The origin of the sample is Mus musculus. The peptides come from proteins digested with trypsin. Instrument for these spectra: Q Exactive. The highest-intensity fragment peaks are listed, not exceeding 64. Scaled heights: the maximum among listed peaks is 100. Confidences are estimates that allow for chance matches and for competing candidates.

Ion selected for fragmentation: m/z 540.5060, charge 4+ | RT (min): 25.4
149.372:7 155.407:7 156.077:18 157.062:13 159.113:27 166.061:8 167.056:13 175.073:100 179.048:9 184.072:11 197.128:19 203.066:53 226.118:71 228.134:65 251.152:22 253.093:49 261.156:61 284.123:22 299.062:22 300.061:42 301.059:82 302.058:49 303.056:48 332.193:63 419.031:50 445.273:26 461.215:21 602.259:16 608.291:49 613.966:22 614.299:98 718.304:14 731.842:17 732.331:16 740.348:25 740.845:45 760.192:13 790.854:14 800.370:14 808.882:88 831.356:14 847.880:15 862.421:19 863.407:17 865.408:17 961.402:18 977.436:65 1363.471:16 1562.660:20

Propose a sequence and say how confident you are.
DSVQIHDTTGKDC(cam)QEIANK
How sure: 0.99

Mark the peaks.
261.156 (y2+) | 332.193 (y3+) | 445.273 (y4+) | 862.421 (y7+) | 977.436 (y8+) | 740.348 (y13++) | 808.882 (y14++) | 865.408 (y15++) | 203.066 (b2+) | 731.842 (y13-NH3++) | 800.370 (y14-NH3++) | 284.123 (b3-H2O+) | 175.073 (a2+) | 740.845 (y13++ isotope)

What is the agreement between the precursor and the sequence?
The calculated m/z is 540.5063, so the error is -0.5 ppm.